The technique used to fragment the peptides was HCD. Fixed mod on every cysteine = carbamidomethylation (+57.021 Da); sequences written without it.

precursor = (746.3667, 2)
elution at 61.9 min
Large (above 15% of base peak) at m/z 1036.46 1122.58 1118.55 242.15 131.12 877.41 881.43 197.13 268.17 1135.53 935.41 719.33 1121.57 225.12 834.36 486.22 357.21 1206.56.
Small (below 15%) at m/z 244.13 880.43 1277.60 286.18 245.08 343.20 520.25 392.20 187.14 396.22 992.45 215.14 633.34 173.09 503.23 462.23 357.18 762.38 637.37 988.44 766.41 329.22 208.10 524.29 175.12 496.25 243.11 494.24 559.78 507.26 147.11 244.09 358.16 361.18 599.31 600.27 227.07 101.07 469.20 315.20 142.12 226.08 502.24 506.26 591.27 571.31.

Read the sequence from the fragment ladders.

The 2+ precursor at m/z 746.3667 corresponds to a neutral mass of 1490.719 Da.

y ladder, starting at 19.018 for water plus a proton, read from the C-terminus:
y1 175.12: +156.10 = R
y? 361.18: +186.06 = a gap consistent with W, or A + D, or E + G
y? 462.23: +101.05 = T
y? 591.27: +129.04 = E
y? 719.33: +128.06 = Q
y? 834.36: +115.03 = D
y? 935.41: +101.05 = T
y? 1036.46: +101.05 = T
y? 1135.53: +99.07 = V
y? 1206.56: +71.03 = A
y? 1277.60: +71.04 = A
Subtracting the last y ion from MH+: 214.13 = a gap consistent with L/I + T

b ions read from the N-terminal end; the starting point is a proton (1.007):
b2 215.14: +214.13 = a gap consistent with L/I + T
b3 286.18: +71.04 = A
b4 357.21: +71.03 = A

Together the steps give [gap 214.13]AAVTTDQET[gap 186.06]R, with each open stretch written as its mass.

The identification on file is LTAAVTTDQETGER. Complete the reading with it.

- LT: calculated 214.132, observed 214.13
- GE: calculated 186.064, observed 186.06
Whole peptide: calculated 1490.721 Da, measured 1490.719.

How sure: very high, 99%
Peak labels: immonium Q at 101.07; y1 at 175.12; a2 at 187.14; b2-H2O at 197.13; b2 at 215.14; internal AAV at 242.15; internal TAA at 244.13; b3-H2O at 268.17; b3 at 286.18; a4 at 329.22; internal TAAV at 343.20; b4 at 357.21; y3 at 361.18; y4 at 462.23; y5 at 591.27; y6 at 719.33; y7 at 834.36; y8 at 935.41; y9 at 1036.46; y10 at 1135.53; y11 at 1206.56; y12 at 1277.60